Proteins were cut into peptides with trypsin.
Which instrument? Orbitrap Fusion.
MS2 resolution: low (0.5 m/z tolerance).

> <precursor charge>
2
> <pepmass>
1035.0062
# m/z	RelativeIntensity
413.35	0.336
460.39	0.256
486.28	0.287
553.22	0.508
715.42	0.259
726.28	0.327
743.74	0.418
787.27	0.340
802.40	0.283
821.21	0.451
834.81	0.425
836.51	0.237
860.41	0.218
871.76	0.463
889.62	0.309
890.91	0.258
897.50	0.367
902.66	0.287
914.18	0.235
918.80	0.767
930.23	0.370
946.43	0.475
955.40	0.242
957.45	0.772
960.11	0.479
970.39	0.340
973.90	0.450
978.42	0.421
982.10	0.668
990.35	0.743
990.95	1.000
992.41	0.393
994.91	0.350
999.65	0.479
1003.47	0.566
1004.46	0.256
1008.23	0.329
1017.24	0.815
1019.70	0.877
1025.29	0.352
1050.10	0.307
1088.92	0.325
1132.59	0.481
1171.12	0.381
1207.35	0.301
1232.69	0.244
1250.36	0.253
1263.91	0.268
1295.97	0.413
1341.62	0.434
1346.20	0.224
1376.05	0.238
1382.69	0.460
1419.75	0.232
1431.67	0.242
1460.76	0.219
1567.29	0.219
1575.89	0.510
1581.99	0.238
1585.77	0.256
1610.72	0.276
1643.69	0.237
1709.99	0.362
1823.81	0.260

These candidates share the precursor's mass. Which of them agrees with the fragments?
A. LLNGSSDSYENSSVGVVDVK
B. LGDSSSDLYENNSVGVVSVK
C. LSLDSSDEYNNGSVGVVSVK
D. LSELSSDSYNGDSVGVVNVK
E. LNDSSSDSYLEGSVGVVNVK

A; LLNGSSDSYENSSVGVVDVK.

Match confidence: 0.99
Annotated peaks:
460.39 y4
715.42 y7 +VGV
802.40 y8 +S
889.62 y9 +S
1003.47 y10 +N
1132.59 y11 +E
1382.69 y13 +SY
836.51 y16++ +SSD
978.42 y19++ +LNG
1823.81 b18
1250.36 b12-NH3
1004.46 y10 iso1